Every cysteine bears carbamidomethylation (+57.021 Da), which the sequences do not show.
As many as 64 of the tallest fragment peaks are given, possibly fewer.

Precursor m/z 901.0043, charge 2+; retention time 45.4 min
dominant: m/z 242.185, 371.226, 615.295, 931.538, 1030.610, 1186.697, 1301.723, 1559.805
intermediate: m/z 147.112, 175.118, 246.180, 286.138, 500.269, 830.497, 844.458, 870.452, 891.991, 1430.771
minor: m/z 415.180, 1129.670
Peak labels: 147.112 y1, 242.185 b2, 246.180 y2, 371.226 b3, 500.269 b4, 615.295 b5, 830.497 y8, 844.458 y16++, 870.452 b8, 891.991 precursor-H2O++, 931.538 y9, 1030.610 y10, 1129.670 y11, 1186.697 y12, 1301.723 y13, 1430.771 y14, 1559.805 y15
Rank 1: IKEEDGVVTGSVIEVVK (99%)
Mods: none; Monoisotopic mass: 1799.9880 Da; Mass error: +3.3 ppm; Intensity explained: 93%; Backbone bonds with an ion: 11 of 16; Order not fixed by the main ion series: G10-V15

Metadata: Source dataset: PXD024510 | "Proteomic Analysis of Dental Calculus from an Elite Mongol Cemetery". Recorded for this sample: organism: Homo sapiens; material: dental calculus (archaeological); extract: SP3 protein extraction, trypsin digest. The enzyme used for digestion was trypsin. The experiment used Q Exactive as its mass spectrometer.